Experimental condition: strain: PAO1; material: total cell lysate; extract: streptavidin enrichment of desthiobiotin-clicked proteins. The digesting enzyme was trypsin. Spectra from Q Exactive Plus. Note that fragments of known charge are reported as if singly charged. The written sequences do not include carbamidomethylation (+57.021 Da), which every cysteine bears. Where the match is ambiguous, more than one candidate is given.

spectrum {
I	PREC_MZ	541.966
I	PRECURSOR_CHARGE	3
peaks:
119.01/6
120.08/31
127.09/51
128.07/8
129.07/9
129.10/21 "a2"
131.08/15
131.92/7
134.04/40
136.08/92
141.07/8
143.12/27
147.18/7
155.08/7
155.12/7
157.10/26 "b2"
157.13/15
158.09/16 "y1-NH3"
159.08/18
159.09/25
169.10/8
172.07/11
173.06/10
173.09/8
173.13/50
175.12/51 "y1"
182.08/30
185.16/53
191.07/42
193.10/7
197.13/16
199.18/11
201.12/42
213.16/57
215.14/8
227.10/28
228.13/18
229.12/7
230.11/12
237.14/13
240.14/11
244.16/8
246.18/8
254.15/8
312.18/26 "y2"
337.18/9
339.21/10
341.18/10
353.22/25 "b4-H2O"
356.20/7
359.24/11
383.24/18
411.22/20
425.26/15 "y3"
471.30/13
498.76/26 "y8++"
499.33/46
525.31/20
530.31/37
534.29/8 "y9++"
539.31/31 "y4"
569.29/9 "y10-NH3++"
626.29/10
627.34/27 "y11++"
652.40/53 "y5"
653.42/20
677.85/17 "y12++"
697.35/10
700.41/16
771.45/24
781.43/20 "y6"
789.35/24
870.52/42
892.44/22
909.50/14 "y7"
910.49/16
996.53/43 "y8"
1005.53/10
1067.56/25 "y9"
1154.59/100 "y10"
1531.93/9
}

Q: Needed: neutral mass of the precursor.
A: With 1.00728 as the proton mass, (m/z − 1.00728) × 3 = 1622.876 Da.

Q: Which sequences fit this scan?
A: {"VGLTVSASQELNIHR": 0.99}

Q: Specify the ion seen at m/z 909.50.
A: You are looking at y7 at m/z 909.50, which corresponds to the last 7 residues (QELNIHR), charge 1+.

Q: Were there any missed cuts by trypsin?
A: None.